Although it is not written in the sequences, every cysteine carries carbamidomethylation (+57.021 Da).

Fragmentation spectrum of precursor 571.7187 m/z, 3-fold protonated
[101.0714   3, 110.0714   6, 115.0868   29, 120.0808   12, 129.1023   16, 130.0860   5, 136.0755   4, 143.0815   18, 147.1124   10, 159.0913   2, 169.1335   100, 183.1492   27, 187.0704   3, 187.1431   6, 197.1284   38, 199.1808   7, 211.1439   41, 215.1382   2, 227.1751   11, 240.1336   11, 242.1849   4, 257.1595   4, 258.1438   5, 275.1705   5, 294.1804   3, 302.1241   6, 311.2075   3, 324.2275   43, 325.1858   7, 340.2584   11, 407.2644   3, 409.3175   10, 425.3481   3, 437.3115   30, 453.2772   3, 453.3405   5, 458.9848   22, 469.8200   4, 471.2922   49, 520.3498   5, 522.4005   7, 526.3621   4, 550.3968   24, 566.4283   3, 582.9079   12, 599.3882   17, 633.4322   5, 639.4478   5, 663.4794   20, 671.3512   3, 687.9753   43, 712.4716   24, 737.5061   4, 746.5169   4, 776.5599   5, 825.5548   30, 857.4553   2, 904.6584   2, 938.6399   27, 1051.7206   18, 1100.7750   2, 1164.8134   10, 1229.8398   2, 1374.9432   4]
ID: AAPVPLLLLILKPVQK
Probability: 99%
Modified residues: none
Chemical formula: C84H149N19O18
Precursor mass error: +0.9 ppm
Explained intensity: 60%
Backbone bonds with an ion: 13 of 15
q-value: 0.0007
Protein match: Metalloendopeptidase OMA1, mitochondrial (Oma1, Q9D8H7)
Organism: Mus musculus
Neutral mass: 1712.134 Da
Specificity: one end was not made by the enzyme
Stretches of unproven order: P13-V14
Peak assignments:
- 471.29: y4
- 687.98: y12²⁺
- 324.23: int PLL
- 437.31: int PLLL
- 825.55: y7
- 115.09: a2
- 938.64: y8
- 712.47: y6
- 550.40: int PLLLL
- 663.48: int PLLLLI
- 143.08: b2
- 1051.72: y9
- 599.39: y5
- 129.10: y1-H2O
- 582.91: y10²⁺
- 240.13: b3
- 340.26: int LLL
- 147.11: y1
- 1164.81: y10
- 325.19: int PVQ
- 633.43: int PVPLLL
- 275.17: y2
- 258.14: y2-NH3
- 453.34: int LLLL
- 639.45: y11²⁺
- 130.09: y1-NH3
- 520.35: int PVPLL
- 526.36: y9²⁺
- 1374.94: y12
- 737.51: y13²⁺
- 469.82: y8²⁺
- 257.16: y2-H2O
- 407.26: int PVPL
- 294.18: int PVP
- 101.07: Q immonium

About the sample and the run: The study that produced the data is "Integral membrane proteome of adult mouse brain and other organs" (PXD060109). Material from Mus musculus was analysed. Experimental condition: genotype: wild type; material: kidney; extract: integral membrane fraction (carbonate-extracted); time: adult. Proteins were subjected to digestion with trypsin.